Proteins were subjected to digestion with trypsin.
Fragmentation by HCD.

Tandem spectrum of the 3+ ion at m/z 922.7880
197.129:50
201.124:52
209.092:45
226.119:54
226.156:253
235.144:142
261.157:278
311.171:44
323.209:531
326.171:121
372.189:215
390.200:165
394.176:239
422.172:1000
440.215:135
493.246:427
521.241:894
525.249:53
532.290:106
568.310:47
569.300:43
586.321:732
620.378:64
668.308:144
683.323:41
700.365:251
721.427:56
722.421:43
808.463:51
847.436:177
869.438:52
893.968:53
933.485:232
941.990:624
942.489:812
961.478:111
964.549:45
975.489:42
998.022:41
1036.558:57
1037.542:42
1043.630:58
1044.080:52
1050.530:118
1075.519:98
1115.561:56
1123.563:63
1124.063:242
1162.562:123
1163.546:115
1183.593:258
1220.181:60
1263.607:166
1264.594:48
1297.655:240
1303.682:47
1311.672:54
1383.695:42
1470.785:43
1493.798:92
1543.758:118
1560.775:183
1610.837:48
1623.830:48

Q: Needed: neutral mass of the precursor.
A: A neutral mass of 2765.342 Da follows from (m/z − 1.00728) × 3.

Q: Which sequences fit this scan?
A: (-17.03)-QFYVFSEPPKPSITSNNFNPVENK (99%)

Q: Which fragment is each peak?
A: 197.129 is int. PV, 201.124 is int. SI, 226.156 is int. PK, 261.157 is y2, 311.171 is int. NPV, 323.209 is int. PPK, 326.171 is int. PVE, 372.189 is y3-18, 390.200 is y3, 394.176 is a3, 422.172 is b3, 440.215 is int. NPVE, 493.246 is a4, 521.241 is b4, 568.310 is y5-18, 569.300 is y5-17, 586.321 is y5, 620.378 is int. PPKPSI, 668.308 is b5, 700.365 is y6, 847.436 is y7, 933.485 is y17-17^2+, 941.990 is y17^2+, 942.489 is y17^2+ 13C, 961.478 is y8, 1075.519 is y9, 1123.563 is y20^2+, 1162.562 is y10, 1263.607 is y11, 1543.758 is y14-17, 1560.775 is y14

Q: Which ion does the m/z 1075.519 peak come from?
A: At m/z 1075.519: y9, corresponding to the last 9 residues (NNFNPVENK), charge 1+.

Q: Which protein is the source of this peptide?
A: Cell adhesion molecule CEACAM7 (CEACAM7, Q14002), residues 138 to 161.

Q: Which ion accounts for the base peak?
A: At m/z 422.172: b3, corresponding to the first 3 residues (QFY), charge 1+.

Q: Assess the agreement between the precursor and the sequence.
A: That is an error of +3.1 ppm, since the calculated m/z is 922.7852.